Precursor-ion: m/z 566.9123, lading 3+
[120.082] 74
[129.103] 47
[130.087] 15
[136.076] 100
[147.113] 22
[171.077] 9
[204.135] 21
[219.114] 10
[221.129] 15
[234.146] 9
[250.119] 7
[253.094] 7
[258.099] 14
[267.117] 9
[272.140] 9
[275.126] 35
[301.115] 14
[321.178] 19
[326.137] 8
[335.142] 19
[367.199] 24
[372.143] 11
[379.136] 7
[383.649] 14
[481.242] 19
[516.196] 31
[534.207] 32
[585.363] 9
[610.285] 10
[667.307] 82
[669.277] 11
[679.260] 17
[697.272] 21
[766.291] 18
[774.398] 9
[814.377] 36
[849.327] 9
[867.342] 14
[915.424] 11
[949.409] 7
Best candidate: HHDGSYSTFGENYGK
Estimated probability: 99%
Could also be: -
PTMs: none; Formula: C74H99N21O26; Theoretical neutral mass: 1697.7070 Da; Mass error: +4.7 ppm; Explained intensity: 80%; Neutral mass: 1697.715 Da
Fragment ions:
- imm F, 120.082
- y1-H2O, 129.103
- y1-NH3, 130.087
- imm Y, 136.076
- y1, 147.113
- y2, 204.135
- int(HD), 253.094
- b2, 275.126
- int(GEN), 301.115
- y3, 367.199
- b3-H2O, 372.143
- b7-H2O²⁺, 383.649
- y4, 481.242
- b5-H2O, 516.196
- b5, 534.207
- y5, 610.285
- y6, 667.307
- a6, 669.277
- b6-H2O, 679.260
- b6, 697.272
- b7-H2O, 766.291
- y7, 814.377
- b8-H2O, 867.342
- y8, 915.424

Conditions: The sample was sourced from Ursus arctos arctos. Sample conditions: material: blood plasma (EDTA); extract: 50K MWCO filter permeate. Protein cleavage by trypsin. Precursors were fragmented using HCD; instrument: Q Exactive HF.